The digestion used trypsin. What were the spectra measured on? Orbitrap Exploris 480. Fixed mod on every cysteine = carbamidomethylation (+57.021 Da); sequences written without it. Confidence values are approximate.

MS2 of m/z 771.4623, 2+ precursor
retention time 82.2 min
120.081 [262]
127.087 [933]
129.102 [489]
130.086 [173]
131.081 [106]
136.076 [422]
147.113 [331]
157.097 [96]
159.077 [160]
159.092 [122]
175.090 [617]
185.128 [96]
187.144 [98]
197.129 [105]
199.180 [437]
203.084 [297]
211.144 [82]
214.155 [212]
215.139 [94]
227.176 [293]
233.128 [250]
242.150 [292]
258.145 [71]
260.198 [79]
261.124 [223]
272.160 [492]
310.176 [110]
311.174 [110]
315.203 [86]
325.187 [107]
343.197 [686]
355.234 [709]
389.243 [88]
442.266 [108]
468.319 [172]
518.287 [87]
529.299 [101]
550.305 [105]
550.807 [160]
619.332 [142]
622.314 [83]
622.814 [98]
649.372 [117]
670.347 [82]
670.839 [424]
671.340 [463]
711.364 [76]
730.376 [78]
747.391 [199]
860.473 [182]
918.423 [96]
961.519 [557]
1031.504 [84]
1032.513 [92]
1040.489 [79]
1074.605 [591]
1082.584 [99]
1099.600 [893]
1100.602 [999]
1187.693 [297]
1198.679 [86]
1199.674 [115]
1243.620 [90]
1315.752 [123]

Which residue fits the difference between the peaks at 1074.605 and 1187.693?
Subtraction gives 113.088, which matches the residue mass of leucine or isoleucine (L/I) (113.084).

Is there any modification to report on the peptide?
No.

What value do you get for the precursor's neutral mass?
The expression (m/z − 1.00728) × 2 evaluates to 1540.910 Da.

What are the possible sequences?
LLQIITIQTEIEK
ID confidence: 99%
Other possibilities: none

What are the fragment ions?
147.11 y1 +K, 389.24 y3 +IE, 518.29 y4 +E, 619.33 y5 +T, 747.39 y6 +Q, 860.47 y7 +I, 961.52 y8 +T, 1074.61 y9 +I, 1187.69 y10 +I, 1315.75 y11 +Q, 227.18 b2 +LL, 355.23 b3 +Q, 468.32 b4 +I, 129.10 y1-H2O, 130.09 y1-NH3, 258.15 y2-H2O, 529.30 y9-NH3^2, 649.37 y11-H2O^2, 199.18 a2, 325.19 TIQ-H2O internal, 343.20 TIQ internal

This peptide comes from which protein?
B30.2/SPRY domain-containing protein (si:ch211-14a17.10, A0A8P4GA14), residues 1078 to 1090.